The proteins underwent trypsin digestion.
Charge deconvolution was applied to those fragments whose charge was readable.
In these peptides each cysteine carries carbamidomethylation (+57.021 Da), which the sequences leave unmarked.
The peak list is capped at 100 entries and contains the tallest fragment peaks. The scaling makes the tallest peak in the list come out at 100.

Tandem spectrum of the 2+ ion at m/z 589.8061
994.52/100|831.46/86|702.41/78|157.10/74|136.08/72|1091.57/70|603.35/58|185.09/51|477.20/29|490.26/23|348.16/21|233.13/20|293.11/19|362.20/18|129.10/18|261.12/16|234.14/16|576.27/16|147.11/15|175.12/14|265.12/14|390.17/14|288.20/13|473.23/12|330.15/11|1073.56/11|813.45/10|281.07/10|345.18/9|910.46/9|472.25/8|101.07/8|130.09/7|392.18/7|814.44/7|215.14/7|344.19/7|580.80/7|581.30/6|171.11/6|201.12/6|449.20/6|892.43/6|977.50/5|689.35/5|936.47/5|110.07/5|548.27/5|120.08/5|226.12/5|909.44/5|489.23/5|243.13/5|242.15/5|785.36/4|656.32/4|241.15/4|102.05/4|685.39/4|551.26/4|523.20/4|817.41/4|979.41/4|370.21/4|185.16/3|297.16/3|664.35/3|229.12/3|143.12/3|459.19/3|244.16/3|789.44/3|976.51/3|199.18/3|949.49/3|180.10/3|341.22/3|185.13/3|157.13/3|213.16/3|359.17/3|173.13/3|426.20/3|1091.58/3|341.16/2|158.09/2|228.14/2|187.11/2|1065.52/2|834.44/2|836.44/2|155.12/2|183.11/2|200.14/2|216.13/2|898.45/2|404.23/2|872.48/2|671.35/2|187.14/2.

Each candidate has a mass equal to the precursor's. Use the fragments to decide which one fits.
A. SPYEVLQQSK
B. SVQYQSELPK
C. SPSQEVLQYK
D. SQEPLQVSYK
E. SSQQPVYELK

Selected: A, SPYEVLQQSK.

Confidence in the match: 99%
Matched peaks: 101.07 [imm Q], 102.05 [imm E], 129.10 [y1-H2O], 130.09 [y1-NH3], 136.08 [imm Y], 147.11 [y1], 157.10 [a2], 185.09 [b2], 185.16 [int VL-CO], 201.12 [int EV-CO], 213.16 [int VL], 216.13 [y2-H2O], 229.12 [int EV], 233.13 [int PY-CO], 234.14 [y2], 242.15 [int LQ], 261.12 [int PY], 265.12 [int YE-CO], 293.11 [int YE], 330.15 [b3-H2O], 341.22 [int VLQ], 344.19 [y3-H2O], 345.18 [y3-NH3], 348.16 [b3], 362.20 [y3], 370.21 [int LQQ], 390.17 [int PYE], 392.18 [int YEV], 449.20 [a4], 459.19 [b4-H2O], 472.25 [y4-H2O], 473.23 [y4-NH3], 477.20 [b4], 489.23 [int PYEV], 490.26 [y4], 548.27 [a5], 576.27 [b5], 580.80 [precursor-H2O^2], 581.30 [precursor-NH3^2], 603.35 [y5], 671.35 [b6-H2O], 685.39 [y6-NH3], 689.35 [b6], 702.41 [y6], 813.45 [y7-H2O], 814.44 [y7-NH3], 817.41 [b7], 831.46 [y7], 976.51 [y8-H2O], 977.50 [y8-NH3], 994.52 [y8], 1073.56 [y9-H2O], 1091.57 [y9]